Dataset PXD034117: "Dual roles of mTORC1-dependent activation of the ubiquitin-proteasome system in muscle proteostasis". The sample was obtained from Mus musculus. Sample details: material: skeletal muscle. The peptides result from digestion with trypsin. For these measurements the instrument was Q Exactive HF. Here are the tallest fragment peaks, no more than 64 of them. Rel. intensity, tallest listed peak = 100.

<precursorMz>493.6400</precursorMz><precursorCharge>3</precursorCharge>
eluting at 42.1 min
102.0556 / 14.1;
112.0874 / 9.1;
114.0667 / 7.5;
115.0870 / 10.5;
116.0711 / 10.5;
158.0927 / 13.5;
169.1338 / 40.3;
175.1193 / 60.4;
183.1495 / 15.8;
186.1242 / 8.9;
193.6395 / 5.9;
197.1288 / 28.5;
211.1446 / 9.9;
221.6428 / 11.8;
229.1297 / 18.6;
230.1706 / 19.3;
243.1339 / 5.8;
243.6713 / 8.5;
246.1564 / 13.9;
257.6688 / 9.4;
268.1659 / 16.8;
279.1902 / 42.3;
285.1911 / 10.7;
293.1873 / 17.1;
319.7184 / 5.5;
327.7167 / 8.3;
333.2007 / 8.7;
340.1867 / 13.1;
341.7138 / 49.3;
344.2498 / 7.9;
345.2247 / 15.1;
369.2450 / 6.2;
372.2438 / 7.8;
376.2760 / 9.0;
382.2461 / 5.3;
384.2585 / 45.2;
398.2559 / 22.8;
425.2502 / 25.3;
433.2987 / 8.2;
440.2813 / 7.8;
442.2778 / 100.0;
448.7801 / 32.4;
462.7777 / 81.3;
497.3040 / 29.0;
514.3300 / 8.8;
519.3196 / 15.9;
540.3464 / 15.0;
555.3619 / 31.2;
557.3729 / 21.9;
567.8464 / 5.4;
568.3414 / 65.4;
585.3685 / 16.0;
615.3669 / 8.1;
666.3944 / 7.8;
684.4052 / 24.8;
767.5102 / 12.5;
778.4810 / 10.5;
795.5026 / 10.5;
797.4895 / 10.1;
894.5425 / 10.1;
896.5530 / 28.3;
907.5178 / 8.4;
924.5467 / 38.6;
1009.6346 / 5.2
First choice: (tmt)-RAGAPLEIPVAR
Match confidence: almost certain, 99%
Alternative assignments: none
PTMs: a TMT 6/10/11-plex tag on the N-terminus | Calculated monoisotopic mass: 1477.8932 Da | Matched intensity: 79% | From protein: Striated muscle-specific serine/threonine-protein kinase (Speg, Q62407) | Protein's organism: Mus musculus
Explained peaks: y1 175.1193, y2 246.1564, y3 345.2247, y4 442.2778, y4++ 221.6428, y5 555.3619, y6 684.4052, y7 797.4895, y8 894.5425, b1++ 193.6395, b3 514.3300, b3++ 257.6688, b4 585.3685, b4++ 293.1873, b5++ 341.7138, b6 795.5026, b6++ 398.2559, b7 924.5467, b7++ 462.7777, b8++ 519.3196, b9++ 567.8464, y1-NH3 158.0927, y2-NH3 229.1297, y4-NH3 425.2502, y6-H2O 666.3944, b2-NH3 440.2813, b3-NH3 497.3040, b4-NH3 568.3414, b5-NH3++ 333.2007, b6-NH3 778.4810, b7-NH3 907.5178, a4 557.3729, a6 767.5102, a7 896.5530, internal PV-CO 169.1338, internal PL-CO 183.1495, internal PV 197.1288, internal PL 211.1446, internal LE 243.1339, internal PVA 268.1659, internal PLE 340.1867, immonium E 102.0556, immonium R-NH3 112.0874, whole tag 230.1706